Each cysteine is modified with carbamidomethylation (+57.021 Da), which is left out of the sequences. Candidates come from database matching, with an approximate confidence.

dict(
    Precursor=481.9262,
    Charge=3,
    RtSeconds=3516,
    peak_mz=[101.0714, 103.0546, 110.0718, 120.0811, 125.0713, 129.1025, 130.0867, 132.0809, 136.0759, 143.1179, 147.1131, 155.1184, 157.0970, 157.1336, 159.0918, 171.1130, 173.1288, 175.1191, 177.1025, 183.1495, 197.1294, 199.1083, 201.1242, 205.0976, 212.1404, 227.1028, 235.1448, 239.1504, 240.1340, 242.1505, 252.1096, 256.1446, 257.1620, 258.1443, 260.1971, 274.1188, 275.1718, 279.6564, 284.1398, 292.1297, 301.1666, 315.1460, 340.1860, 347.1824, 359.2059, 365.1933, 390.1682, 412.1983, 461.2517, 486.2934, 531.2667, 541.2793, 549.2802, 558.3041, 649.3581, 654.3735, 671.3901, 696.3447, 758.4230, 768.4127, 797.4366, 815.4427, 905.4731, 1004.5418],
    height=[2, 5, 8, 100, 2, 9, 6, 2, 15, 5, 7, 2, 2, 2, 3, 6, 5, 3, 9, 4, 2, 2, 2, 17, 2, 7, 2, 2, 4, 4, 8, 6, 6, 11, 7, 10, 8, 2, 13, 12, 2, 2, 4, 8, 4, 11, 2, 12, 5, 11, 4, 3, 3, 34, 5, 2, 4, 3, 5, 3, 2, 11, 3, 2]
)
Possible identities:
1. HNIPSFVYPELK: very high
Modified residues: none
Molecular formula: C69H102N16O18
Calculated monoisotopic mass: 1442.7558 Da
Precursor error: +0.7 ppm
Share of listed intensity explained: 47%
Bonds covered: 8 of 11
From protein: Eukaryotic translation initiation factor 3 subunit A (DPMN_164992, A0A9D4EW33)
Position in protein: 377-388
Measured neutral mass: 1442.757 Da
Peaks accounted for:
mz,ion
110.0718,imm. H
120.0811,imm. F
129.1025,y1-H2O
130.0867,y1-NH3
136.0759,imm. Y
147.1131,y1
199.1083,int. PE-CO
227.1028,int. PE
252.1096,b2
260.1971,y2
340.1860,int. PEL
347.1824,b3-H2O
365.1933,b3
390.1682,int. YPE
486.2934,y4
531.2667,b5-H2O
549.2802,b5
649.3581,y5
696.3447,b6
Further peaks fit a co-eluting peptide: FGSLPWQK/2 at m/z 481.76, with b2 205.0976, y2 275.1718, b3 292.1297, y3 461.2517, y4 558.3041, y5 671.3901, y6 758.4230, y7 815.4427

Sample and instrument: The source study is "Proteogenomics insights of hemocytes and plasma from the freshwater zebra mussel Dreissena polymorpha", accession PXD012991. This one is from Dreissena polymorpha. enzyme=trypsin. The peptides were measured on Q Exactive.